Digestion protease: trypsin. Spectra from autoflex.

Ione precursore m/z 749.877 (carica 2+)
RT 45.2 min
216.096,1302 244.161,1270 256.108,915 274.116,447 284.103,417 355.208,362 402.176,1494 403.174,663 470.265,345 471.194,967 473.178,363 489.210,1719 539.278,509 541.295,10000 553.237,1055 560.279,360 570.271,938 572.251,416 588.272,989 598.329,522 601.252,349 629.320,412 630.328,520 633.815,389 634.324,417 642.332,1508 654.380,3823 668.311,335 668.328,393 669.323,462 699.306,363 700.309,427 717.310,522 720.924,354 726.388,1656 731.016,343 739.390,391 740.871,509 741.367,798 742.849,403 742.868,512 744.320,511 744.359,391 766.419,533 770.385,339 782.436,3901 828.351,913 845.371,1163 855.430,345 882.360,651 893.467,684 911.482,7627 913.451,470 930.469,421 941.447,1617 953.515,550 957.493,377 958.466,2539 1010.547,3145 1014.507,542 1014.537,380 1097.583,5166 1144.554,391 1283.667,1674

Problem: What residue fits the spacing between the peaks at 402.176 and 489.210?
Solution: Here the gap is 87.034, a match for serine (S) with its residue mass of 87.032.

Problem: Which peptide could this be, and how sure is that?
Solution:
  TNWSVEQLPAEPK [99%]

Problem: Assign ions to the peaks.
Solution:
y2	244.161
y5	541.295
y6	654.380
y7	782.436
y8	911.482
y9	1010.547
y10	1097.583
y11	1283.667
y11²⁺	642.332
b2	216.096
b3	402.176
b4	489.210
b5	588.272
b6	717.310
b7	845.371
b8	958.466
y8-H2O	893.467
y11-NH3²⁺	633.815
b4-H2O	471.194
b5-H2O	570.271
b6-H2O	699.306
b7-NH3	828.351
b8-NH3	941.447
a5	560.279
a8	930.469
prec-H2O²⁺	740.871
prec-NH3²⁺	741.367
int WS-H2O	256.108
int WS	274.116

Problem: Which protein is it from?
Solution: Receptor-type tyrosine-protein phosphatase C (PTPRC, P08575), residues 1123 to 1135.

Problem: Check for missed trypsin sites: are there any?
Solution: There are none.

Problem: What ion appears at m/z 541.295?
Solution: The identity of the m/z 541.295 peak is y5: the last 5 residues (PAEPK), charge 1+.